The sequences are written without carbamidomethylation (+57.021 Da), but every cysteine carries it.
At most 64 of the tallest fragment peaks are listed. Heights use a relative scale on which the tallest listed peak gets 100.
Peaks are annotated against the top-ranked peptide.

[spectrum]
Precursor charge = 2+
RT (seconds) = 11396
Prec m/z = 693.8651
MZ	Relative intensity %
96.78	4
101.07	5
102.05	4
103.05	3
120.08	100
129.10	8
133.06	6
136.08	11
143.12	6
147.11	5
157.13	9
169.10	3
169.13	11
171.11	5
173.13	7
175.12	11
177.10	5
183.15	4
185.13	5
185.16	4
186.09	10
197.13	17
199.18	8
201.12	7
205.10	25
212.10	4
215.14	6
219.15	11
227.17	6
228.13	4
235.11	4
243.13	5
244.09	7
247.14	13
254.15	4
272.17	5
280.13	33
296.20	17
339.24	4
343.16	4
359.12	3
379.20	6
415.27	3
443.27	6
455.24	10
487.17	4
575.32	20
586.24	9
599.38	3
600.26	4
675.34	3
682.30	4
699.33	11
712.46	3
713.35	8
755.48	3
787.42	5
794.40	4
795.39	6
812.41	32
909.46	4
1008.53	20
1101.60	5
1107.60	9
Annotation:
mz,ion
133.06,y2 +GG
280.13,y3 +F
379.20,y4 +V
575.32,y6 +PV
227.17,b2 +LI
713.35,b6
812.41,b7 +V
909.46,b8 +P
1008.53,b9 +V
1107.60,b10 +V
794.40,b7-18
795.39,b7-17
199.18,a2
169.13,VP-28 internal
177.10,FG-28 internal
197.13,VP internal
205.10,FG internal
219.15,VF-28 internal
228.13,QV internal
244.09,DQ internal
247.14,VF internal
296.20,VPV internal
343.16,DQV internal
359.12,DQD internal
443.27,PVVF internal
487.17,DQDQ internal
101.07,imm Q
120.08,imm F
What it could be:
1. LIDQDQVPVVFGG (prob. 99%)
Mass error: -2.5 ppm
Intensity explained: 66%
Order taken from the database: D3-Q6

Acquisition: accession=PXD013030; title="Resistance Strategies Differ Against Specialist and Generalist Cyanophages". The sample: organism: Synechococcus; treatment: cyanophage infection. Protease: trypsin. Measured on Q Exactive (HCD).